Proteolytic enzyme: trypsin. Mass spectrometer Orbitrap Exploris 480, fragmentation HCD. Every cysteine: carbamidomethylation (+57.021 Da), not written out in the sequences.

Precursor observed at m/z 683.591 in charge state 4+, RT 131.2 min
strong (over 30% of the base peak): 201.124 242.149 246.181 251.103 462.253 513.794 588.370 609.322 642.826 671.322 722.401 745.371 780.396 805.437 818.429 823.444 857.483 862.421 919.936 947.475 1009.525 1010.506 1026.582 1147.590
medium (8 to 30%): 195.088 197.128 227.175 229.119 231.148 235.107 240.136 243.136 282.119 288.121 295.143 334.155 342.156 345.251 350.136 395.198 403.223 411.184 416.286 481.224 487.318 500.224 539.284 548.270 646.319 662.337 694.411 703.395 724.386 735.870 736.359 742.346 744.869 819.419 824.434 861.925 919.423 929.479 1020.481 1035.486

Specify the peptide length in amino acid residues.
Length: 24 residues.

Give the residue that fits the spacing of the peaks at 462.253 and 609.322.
The interval measures 147.069 and matches phenylalanine (F), residue mass 147.068.

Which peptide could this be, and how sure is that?
  KWFFLTADYAFGHSLEN[+0.9840]DTAAVVK - near certain

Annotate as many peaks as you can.
y2 +VK: 246.181
y3 +V: 345.251
y4 +A: 416.286
y5 +A: 487.318
y6 +T: 588.370
y7 +D: 703.395
y8 +N[+0.9840]: 818.429
y9 +E: 947.475
y11 +SL: 1147.590
y12++ +H: 642.826
y14++ +FG: 744.869
y15++ +A: 780.396
y16++ +Y: 861.925
y17++ +D: 919.423
b3 +KWF: 462.253
b4 +F: 609.322
b5 +L: 722.401
b6 +T: 823.444
b8 +AD: 1009.525
b23+++: 862.421
y13-H2O++: 662.337
y14-H2O++: 735.870
y14-NH3++: 736.359
b6-H2O: 805.437
b6-H2O++: 403.223
a5: 694.411
internal GH: 195.088
internal SL: 201.124
internal YA: 235.107
internal AAV: 242.149
internal LE: 243.136
internal GHS: 282.119
internal TAD: 288.121
internal FF: 295.143
internal WF: 334.155
internal FGH: 342.156
internal ADY: 350.136
internal WFF: 481.224
y14++ isotope: 745.371

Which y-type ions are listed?
y2, y3, y4, y5, y6, y7, y8, y9, y11, y12, y14, y15, y16 and y17.